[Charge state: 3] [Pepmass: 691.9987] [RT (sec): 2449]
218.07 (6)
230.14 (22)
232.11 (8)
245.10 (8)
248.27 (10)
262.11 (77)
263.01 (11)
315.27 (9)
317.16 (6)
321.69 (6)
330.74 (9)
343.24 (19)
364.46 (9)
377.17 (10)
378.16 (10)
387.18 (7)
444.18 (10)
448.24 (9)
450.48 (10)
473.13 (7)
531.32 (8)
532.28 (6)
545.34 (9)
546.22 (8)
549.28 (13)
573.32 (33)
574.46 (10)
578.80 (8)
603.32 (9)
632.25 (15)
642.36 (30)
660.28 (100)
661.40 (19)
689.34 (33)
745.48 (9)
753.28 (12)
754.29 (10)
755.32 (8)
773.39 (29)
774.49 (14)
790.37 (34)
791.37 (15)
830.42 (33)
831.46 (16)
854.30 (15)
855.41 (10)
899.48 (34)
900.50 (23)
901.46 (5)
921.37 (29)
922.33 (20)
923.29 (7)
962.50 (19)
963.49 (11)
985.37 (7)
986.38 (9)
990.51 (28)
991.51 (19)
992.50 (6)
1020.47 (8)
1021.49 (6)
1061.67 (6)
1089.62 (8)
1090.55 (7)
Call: [+229.1629]-ITESIGC[+57.0215]VMTGM[+15.9949]TADSR
Est. probability: 99%
Mods: a TMT 6/10/11-plex tag on the N-terminus, carbamidomethylation on C7 and oxidation on M12; Elemental formula: C80[13C]4H145N22[15N]O31S3; Precursor error: -0.0 ppm; Backbone bonds with an ion: 14 of 16; Species: Mus musculus; Measured neutral mass: 2072.974 Da
Peaks accounted for: 262.11 = y2, 377.17 = y3, 448.24 = y4, 549.28 = y5, 753.28 = y7, 854.30 = y8, 985.37 = y9, 343.24 = b1, 444.18 = b2, 573.32 = b3, 660.28 = b4, 773.39 = b5, 387.18 = b5++, 830.42 = b6, 990.51 = b7, 1089.62 = b8, 245.10 = y2-NH3, 531.32 = y5-H2O, 315.27 = a1, 962.50 = a7, 545.34 = a3 or b8++, 642.36 = b4-H2O or y12-H2O++, 574.46 = b3 13C, 774.49 = b5 13C, 831.46 = b6 13C, 855.41 = y8 13C, 991.51 = b7 13C, 1090.55 = b8 13C

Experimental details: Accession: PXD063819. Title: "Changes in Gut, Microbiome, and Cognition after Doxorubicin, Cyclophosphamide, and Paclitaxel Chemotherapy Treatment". Derived from Mus musculus. Peptides were generated by digestion with trypsin. Instrument = Orbitrap Eclipse. Fragments were measured at unit resolution, so match them within 0.5 m/z.